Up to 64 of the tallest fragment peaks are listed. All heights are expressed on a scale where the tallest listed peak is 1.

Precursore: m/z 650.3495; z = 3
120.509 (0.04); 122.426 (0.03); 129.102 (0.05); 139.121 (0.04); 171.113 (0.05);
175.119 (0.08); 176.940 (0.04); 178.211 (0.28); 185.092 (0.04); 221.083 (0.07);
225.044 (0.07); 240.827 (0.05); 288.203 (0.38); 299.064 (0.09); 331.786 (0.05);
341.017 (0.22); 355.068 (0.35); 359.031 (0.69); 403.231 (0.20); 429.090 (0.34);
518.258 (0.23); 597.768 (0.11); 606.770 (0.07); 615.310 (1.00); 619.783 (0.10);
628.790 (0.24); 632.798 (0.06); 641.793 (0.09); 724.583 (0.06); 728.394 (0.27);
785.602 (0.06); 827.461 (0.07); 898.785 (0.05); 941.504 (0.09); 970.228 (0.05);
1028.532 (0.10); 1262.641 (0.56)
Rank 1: KNKPAIELPDEVPDDLR (0.90)
Modified residues: none
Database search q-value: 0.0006
Precursor neutral mass: 1948.027 Da
Peak assignments: 615.31 [y5], 288.20 [y2], 518.26 [y4], 403.23 [y3], 175.12 [y1]

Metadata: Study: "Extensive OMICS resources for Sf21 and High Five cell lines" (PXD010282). The study covers Spodoptera frugiperda and Trichoplusia ni. Conditions of this sample: strain: High Five; material: cells; extract: tryptic peptides, high pH reversed-phase prefractionated; method: MaxQuant Andromeda peak list, HCD FTMS. The protein sample was treated with trypsin for digestion. The software merged each recognised isotope cluster into one peak at charge 1.